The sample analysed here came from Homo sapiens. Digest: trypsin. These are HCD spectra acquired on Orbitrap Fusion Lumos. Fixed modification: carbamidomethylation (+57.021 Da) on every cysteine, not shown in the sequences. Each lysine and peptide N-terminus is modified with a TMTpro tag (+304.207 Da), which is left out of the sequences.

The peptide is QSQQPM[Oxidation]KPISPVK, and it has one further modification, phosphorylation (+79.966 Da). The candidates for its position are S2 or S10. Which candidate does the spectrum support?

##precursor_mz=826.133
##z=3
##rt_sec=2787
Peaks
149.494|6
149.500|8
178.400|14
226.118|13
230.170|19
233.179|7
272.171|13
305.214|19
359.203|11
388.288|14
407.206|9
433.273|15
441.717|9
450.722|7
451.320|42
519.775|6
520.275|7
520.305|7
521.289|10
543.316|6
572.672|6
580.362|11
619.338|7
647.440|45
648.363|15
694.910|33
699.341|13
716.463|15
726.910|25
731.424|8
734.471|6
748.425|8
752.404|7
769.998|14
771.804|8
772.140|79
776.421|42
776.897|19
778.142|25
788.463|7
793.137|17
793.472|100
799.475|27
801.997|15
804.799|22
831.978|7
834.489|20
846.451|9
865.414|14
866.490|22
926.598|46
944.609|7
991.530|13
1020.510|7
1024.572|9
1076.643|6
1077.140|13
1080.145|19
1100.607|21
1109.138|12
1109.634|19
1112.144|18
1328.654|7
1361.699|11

When tested against b(3) at 648.363, b(7)++ at 726.910 and b(4) at 776.421, the placement at S10 holds and the placement at S2 does not. Answer: S10 (QSQQPM[Oxidation]KPIS[Phospho]PVK).

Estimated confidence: 0.99
Peak labels: whole tag (305.214), b(1) (433.273), y(1) (451.320), b(2) (520.305), y(3) (647.440), b(3) (648.363), y(4)-H3PO4 (716.463), b(7)++ (726.910), a(4) (748.425), b(4) (776.421), precursor-H3PO4+++ (793.472), y(9)-H3PO4++ (801.997), precursor-CH4SO+++ (804.799), b(9)++ (831.978), b(10)-H3PO4++ (866.490), y(6)-H3PO4 (926.598), b(6) (1020.510), y(6) (1024.572)